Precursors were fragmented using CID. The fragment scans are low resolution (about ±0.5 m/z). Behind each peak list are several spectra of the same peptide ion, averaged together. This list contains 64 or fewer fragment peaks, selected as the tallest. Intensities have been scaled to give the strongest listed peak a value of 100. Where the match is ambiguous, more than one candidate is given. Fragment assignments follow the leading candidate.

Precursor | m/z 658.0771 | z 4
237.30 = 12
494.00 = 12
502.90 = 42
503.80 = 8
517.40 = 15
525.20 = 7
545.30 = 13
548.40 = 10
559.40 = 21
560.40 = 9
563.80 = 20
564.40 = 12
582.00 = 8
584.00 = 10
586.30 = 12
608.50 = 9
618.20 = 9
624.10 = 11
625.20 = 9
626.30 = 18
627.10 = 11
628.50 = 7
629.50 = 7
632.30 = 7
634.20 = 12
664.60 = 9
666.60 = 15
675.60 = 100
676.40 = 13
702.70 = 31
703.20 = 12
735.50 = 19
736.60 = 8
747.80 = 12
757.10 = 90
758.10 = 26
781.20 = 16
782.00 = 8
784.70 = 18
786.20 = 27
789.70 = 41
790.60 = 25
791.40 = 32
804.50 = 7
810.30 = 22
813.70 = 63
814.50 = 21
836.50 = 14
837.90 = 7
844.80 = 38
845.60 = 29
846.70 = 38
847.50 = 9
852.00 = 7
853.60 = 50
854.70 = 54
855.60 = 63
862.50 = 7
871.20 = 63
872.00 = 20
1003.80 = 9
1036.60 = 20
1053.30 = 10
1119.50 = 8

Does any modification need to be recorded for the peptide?
The answer is no.

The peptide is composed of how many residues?
Peptide length = 24 residues.

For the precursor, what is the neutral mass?
2628.279 Da, where the mass equals 4 times (m/z − 1.00728).

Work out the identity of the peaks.
y4 at 564.40 | y8^2 at 517.40 | y12^2 at 675.60 | y13^2 at 757.10 | y14^2 at 813.70 | y15^2 at 871.20 | y18^2 at 1003.80 | y19^2 at 1053.30 | y19^3 at 702.70 | y21^3 at 781.20 | y22^3 at 810.30 | b5 at 525.20 | b10^2 at 502.90 | b11^2 at 559.40 | y5-17 at 634.20 | y20^3 or b8-17 at 735.50

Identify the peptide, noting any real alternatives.
* SNSHVVAGHDLYGGSDRLLSFNQR, 0.99

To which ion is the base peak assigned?
mz=675.60; ion=y12^2; description=the last 12 residues (GGSDRLLSFNQR), charge 2+

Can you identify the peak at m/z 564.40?
The ion y4 gives the peak at m/z 564.40; it corresponds to the last 4 residues (FNQR), charge 1+.

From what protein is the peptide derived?
Cystathionine beta-lyase (str3, O94350), residues 92 to 115.